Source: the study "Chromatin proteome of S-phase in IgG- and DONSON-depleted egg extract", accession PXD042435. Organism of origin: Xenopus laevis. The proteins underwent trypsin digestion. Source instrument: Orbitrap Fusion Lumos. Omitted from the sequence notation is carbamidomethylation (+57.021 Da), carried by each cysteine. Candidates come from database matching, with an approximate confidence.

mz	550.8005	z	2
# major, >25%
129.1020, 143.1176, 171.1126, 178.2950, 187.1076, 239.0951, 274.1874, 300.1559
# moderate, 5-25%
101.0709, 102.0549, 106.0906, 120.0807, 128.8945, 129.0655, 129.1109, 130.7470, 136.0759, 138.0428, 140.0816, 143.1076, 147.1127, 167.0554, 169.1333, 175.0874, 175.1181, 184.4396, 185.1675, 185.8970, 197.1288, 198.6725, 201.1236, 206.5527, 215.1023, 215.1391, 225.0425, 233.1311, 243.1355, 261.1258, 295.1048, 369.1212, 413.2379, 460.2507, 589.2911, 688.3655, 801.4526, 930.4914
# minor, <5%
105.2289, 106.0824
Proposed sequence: AVEIVEADVR, 99%
Mods: none
Molecular formula: C47H81N13O17
Bonds covered: 7 of 9
Observed mass: 1099.586 Da
Order not shown by the fragments: A1-V2, A7-D8
Ion assignments: 175.12: y1; 274.19: y2; 460.25: y4; 589.29: y5; 688.37: y6; 801.45: y7; 930.49: y8; 171.11: b2; 300.16: b3; 413.24: b4; 143.12: a2; 187.11: internal DV-CO; 215.10: internal DV; 215.14: internal EI-CO; 243.14: internal EI; 102.05: imm(E)